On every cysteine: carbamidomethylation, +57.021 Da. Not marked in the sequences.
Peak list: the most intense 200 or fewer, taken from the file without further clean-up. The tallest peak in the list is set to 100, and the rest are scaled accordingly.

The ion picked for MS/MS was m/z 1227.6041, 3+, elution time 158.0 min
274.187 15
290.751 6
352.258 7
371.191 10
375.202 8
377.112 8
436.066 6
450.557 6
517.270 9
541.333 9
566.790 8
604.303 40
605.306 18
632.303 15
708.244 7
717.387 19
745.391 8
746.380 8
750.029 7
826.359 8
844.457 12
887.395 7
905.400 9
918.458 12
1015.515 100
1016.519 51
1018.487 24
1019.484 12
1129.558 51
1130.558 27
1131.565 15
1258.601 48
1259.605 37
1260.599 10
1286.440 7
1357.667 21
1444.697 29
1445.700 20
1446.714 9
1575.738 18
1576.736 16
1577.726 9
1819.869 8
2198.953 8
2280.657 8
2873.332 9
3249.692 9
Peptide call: TLCTDVTNILVNFLAADLMMSVENPSNISNEVR (0.90)
Formula: C156H258N42O54S3
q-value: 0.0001
Protein: E3 UFM1-protein ligase 1 (UFL1, A0A671U920)
Measured neutral mass: 3679.790 Da
Annotation: 274.187: y2; 371.191: internal LAAD; 375.202: internal NFL; 377.112: internal CTD; 517.270: y4; 604.303: y5; 605.306: y5 isotope; 717.387: y6; 887.395: b8-H2O; 905.400: b8; 918.458: y8; 1015.515: y9; 1016.519: y9 isotope; 1018.487: b9; 1019.484: b9 isotope; 1129.558: y10; 1130.558: y10 isotope; 1131.565: y10 2nd isotope; 1258.601: y11; 1259.605: y11 isotope; 1260.599: y11 2nd isotope; 1357.667: y12; 1444.697: y13; 1445.700: y13 isotope; 1446.714: y13 2nd isotope; 1575.738: y14; 1576.736: y14 isotope; 1819.869: y16

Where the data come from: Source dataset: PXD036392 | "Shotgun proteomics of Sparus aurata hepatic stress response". The sample analysed here came from Sparus aurata. Sample details: material: liver; trial: net handling; time: 45 days. Peptides were produced with trypsin as the protease. Measured on Q Exactive.